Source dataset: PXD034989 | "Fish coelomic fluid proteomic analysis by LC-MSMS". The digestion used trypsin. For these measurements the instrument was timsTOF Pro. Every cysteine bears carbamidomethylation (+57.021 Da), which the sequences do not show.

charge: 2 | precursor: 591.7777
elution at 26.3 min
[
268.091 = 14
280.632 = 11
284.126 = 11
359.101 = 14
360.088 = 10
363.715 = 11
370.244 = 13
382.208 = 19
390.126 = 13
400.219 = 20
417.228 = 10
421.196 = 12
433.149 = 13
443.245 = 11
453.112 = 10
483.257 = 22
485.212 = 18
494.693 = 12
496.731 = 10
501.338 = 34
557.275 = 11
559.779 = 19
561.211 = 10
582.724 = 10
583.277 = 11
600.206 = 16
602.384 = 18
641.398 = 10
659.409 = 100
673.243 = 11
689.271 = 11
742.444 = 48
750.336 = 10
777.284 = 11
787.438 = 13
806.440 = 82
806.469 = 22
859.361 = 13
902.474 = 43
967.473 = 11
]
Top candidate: DTCM(ox)GTLQIK (low, 45%); else DTCM(ox)GTLQLK (low, 45%)
The sequence fits with Ile and with Leu.
Observed mass: 1181.541 Da
Peak labels (first sequence): {"359.101": "b3-H2O", "370.244": "y3-H2O", "400.219": "GTLQ internal", "501.338": "y4", "559.779": "p-CH4SO++", "602.384": "y5", "641.398": "y6-H2O", "659.409": "y6", "742.444": "y7-CH4SO", "777.284": "b7-H2O", "806.440": "y7", "859.361": "b8-CH4SO", "902.474": "y8-CH4SO"}